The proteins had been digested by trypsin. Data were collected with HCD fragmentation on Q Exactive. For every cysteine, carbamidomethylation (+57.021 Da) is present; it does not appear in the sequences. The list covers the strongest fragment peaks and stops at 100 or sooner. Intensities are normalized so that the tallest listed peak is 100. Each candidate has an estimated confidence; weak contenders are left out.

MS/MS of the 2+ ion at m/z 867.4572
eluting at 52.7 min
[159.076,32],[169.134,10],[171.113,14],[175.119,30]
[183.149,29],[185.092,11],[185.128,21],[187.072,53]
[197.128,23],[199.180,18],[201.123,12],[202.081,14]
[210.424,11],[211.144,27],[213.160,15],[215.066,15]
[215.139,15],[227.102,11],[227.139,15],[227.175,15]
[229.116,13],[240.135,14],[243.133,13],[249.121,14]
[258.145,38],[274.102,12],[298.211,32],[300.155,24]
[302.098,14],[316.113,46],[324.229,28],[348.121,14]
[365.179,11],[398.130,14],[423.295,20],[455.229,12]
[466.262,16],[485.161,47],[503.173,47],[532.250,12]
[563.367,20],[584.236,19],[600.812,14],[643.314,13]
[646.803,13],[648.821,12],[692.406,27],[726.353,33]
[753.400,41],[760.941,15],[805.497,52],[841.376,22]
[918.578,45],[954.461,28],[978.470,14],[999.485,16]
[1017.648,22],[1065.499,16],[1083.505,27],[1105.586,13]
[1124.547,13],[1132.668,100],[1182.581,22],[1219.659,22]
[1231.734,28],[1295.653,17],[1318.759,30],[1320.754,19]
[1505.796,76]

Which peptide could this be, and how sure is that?
(+42.01)-GDSNSVDVILEFLRK - firm

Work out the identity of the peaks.
187.072 [a2], 215.066 [b2], 274.102 [a3], 302.098 [b3], 398.130 [b4-H2O], 485.161 [b5-H2O], 503.173 [b5], 563.367 [y4], 584.236 [b6-H2O], 692.406 [y5], 805.497 [y6], 918.578 [y7], 1017.648 [y8], 1132.668 [y9], 1231.734 [y10], 1318.759 [y11]

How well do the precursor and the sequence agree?
Against the calculated m/z of 867.4571, the error is +0.2 ppm.

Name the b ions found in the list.
b2, b3 and b5.

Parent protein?
Uncharacterized protein LOC107799464 isoform X1 (LOC107799464, A0A1S4ANN0, Nicotiana tabacum), residues 2 to 16.

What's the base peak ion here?
Peak m/z 1132.668 -> y9: the last 9 residues (DVILEFLRK), charge 1+.